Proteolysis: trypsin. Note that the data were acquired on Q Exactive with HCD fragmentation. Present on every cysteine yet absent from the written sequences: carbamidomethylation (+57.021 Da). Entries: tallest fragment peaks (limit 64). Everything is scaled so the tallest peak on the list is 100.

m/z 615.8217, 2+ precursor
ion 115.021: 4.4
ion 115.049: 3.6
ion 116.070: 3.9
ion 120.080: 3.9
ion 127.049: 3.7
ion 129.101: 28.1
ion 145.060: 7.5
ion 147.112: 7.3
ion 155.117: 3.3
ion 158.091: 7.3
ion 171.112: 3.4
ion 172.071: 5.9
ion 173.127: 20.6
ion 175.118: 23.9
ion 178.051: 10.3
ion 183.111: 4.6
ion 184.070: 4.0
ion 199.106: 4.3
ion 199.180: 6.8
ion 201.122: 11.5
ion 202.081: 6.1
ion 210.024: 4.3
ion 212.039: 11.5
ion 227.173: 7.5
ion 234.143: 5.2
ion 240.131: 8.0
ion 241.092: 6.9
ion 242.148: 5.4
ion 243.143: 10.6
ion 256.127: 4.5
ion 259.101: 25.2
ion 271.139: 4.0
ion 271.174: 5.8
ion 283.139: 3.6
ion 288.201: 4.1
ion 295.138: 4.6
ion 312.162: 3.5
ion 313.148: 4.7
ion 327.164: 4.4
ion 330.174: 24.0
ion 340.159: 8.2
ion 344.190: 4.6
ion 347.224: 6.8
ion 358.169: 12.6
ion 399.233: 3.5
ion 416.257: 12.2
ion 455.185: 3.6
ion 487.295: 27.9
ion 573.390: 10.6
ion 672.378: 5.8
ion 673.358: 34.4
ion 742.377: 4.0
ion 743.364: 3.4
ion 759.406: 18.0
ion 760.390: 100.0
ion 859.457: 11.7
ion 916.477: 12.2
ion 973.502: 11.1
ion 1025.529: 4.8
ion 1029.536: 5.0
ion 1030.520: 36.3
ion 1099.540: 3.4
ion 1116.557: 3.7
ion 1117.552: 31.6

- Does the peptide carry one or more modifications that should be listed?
  Yes, the peptide is modified: deamidation on Q9.

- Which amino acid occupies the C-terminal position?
  R (arginine).

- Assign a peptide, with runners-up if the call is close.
  ISGGGVSGQ(+0.98)AGALR
Estimated confidence: good
Close rivals: none close

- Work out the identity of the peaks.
  115.049 is int GG, 127.049 is int SG-H2O, 145.060 is int SG, 158.091 is y1-NH3, 172.071 is int GGG, 173.127 is a2, 175.118 is y1, 183.111 is b2-H2O, 184.070 is int SGG-H2O, 201.122 is b2, 202.081 is int SGG, 240.131 is b3-H2O, 242.148 is int GAL, 259.101 is int SGGG, 271.139 is int GGGV, 271.174 is y2-NH3, 288.201 is y2, 399.233 is y4-NH3, 416.257 is y4, 487.295 is y5, 673.358 is y7, 742.377 is y8-H2O, 743.364 is y8-NH3, 760.390 is y8, 859.457 is y9, 916.477 is y10, 973.502 is y11, 1030.520 is y12, 1099.540 is y13-H2O, 1117.552 is y13